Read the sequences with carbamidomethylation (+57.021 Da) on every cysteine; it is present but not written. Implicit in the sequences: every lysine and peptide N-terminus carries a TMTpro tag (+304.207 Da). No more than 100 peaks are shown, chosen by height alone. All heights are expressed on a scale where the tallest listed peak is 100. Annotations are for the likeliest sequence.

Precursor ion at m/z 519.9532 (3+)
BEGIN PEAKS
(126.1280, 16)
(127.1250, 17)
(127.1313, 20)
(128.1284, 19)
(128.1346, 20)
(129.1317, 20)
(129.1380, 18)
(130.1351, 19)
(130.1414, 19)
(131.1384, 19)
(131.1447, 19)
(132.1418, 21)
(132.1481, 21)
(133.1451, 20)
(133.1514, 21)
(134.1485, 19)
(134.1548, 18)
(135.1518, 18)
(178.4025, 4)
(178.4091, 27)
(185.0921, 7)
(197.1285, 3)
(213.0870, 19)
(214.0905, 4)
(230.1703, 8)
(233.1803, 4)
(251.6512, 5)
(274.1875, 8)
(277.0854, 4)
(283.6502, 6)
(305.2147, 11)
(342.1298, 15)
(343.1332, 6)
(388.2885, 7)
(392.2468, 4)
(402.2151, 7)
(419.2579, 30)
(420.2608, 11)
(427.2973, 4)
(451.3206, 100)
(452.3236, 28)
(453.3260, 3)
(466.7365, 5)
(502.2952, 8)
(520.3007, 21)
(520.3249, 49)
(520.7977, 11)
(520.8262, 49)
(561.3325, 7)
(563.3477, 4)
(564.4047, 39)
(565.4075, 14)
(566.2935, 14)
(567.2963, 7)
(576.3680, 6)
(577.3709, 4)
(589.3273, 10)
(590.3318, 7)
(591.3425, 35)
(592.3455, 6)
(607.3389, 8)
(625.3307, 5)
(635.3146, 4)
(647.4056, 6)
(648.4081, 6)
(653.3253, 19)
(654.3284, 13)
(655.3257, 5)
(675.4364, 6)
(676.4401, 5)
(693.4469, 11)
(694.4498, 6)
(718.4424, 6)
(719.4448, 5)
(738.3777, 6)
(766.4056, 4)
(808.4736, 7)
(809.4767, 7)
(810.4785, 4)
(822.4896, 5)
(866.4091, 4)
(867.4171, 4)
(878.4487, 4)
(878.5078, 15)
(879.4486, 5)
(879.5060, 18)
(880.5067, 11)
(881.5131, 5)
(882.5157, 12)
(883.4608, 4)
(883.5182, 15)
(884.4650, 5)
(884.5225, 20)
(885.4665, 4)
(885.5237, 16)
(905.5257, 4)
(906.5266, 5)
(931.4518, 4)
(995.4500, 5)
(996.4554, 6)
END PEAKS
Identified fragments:
  451.3206 y1
  564.4047 y2
  693.4469 y3
  808.4736 y4
  905.5257 y5
  419.2579 b1
  566.2935 b2
  653.3253 b3
  675.4364 y3-18
  502.2952 b2-64
  589.3273 b3-64
  635.3146 b3-18
  625.3307 a3
  342.1298 internal PDE
  305.2147 tag ion
  126.1280 reporter
  127.1250 reporter
  127.1313 reporter
  128.1284 reporter
  128.1346 reporter
  129.1317 reporter
  129.1380 reporter
  130.1351 reporter
  130.1414 reporter
  131.1384 reporter
  131.1447 reporter
  132.1418 reporter
  132.1481 reporter
  133.1451 reporter
  133.1514 reporter
  134.1485 reporter
  134.1548 reporter
  135.1518 reporter
  343.1332 internal PDE isotope
  420.2608 b1 isotope
  452.3236 y1 isotope
  453.3260 y1 2nd isotope
  565.4075 y2 isotope
  567.2963 b2 isotope
  590.3318 b3-64 isotope
  654.3284 b3 isotope
  655.3257 b3 2nd isotope
  676.4401 y3-18 isotope
  694.4498 y3 isotope
  809.4767 y4 isotope
  810.4785 y4 2nd isotope
Leading candidate: NM(+15.99)SPDEIK 99%
Calculated monoisotopic mass: 1556.8365 Da
Error: +0.8 ppm
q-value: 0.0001
Species: Homo sapiens
Precursor neutral mass: 1556.838 Da

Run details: The sample is from Homo sapiens. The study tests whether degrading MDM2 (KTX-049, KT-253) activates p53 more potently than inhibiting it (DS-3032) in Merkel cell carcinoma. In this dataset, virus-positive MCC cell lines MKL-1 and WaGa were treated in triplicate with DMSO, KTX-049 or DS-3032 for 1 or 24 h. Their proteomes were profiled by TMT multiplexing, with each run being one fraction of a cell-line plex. Proteolysis: trypsin. Acquisition details: instrument Orbitrap Fusion Lumos, fragmentation HCD.